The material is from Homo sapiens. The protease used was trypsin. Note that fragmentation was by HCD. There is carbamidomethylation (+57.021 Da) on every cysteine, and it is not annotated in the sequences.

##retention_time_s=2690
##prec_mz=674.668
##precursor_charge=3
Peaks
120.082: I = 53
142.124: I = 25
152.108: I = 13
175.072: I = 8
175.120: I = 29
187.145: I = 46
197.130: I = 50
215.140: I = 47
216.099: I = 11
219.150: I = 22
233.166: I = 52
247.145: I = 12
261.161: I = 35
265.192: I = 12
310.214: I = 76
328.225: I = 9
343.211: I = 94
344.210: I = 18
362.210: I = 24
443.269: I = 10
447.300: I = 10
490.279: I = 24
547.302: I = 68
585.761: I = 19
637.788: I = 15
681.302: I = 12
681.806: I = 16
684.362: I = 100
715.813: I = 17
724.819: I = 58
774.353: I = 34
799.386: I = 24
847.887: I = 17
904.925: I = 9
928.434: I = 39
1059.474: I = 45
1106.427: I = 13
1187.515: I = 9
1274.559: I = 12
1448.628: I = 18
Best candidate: LTLFVSSSQMEDHGFPAR, confident, 99%
Modifications: none | Cleavages seen: 14 of 17 | From protein: Uncharacterized protein C10orf55 (C10orf55, Q5SWW7) | Taxon: Homo sapiens | Measured neutral mass: 2020.982 Da
Assigned peaks: imm. F at 120.082; internal SS at 175.072; y1 at 175.120; a2 at 187.145; b2-H2O at 197.130; b2 at 215.140; internal SQ at 216.099; internal FV-CO at 219.150; internal LF-CO at 233.166; internal FV at 247.145; internal LF at 261.161; b3-H2O at 310.214; b3 at 328.225; y3 at 343.211; internal TLF at 362.210; y4 at 490.279; y5 at 547.302; y10-NH3++ at 585.761; y11++ at 637.788; y12++ at 681.302; y12++ isotope at 681.806; y6 at 684.362; y13-H2O++ at 715.813; y13++ at 724.819; y14++ at 774.353; y7 at 799.386; y15++ at 847.887; y8 at 928.434; y9 at 1059.474; y11 at 1274.559; y13 at 1448.628